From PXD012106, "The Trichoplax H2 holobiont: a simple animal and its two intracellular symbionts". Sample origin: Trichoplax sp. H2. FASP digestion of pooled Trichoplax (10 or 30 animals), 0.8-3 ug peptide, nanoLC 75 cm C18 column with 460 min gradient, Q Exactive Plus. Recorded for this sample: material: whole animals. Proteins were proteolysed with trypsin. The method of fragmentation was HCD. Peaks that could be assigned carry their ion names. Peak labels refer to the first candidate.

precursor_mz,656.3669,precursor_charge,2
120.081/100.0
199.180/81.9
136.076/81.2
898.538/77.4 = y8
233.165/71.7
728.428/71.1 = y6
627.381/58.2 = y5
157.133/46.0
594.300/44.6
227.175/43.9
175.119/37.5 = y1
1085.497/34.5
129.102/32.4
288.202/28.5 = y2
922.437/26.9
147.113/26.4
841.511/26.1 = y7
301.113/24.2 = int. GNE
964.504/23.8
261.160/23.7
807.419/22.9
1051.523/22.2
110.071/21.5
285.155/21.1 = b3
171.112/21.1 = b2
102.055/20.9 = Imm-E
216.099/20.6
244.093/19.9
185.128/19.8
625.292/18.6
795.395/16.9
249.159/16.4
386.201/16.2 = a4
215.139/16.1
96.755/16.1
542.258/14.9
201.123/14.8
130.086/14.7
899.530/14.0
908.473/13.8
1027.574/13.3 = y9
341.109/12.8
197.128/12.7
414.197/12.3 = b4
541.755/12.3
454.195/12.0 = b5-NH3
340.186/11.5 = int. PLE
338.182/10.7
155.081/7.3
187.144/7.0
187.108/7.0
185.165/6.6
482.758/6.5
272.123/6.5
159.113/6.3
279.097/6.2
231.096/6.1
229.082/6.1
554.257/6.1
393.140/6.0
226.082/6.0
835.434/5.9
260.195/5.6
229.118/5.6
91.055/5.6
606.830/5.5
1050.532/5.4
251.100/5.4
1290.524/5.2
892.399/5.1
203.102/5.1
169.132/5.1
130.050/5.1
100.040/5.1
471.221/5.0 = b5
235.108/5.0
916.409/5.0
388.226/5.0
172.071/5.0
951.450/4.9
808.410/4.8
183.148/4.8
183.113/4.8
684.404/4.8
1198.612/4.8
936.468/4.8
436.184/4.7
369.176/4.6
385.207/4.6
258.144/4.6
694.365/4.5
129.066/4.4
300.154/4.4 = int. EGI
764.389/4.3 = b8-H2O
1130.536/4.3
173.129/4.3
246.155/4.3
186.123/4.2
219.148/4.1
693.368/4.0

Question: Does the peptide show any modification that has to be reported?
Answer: Modifications to report: none.

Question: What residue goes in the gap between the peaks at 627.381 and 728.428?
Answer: The match is threonine (T): gap 101.047, residue mass 101.048.

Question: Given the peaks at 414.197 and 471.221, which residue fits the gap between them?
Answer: The step is 57.024; glycine (G) has residue mass 57.021 and matches it.

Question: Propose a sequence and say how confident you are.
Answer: LGNEGITPLEIR [99%]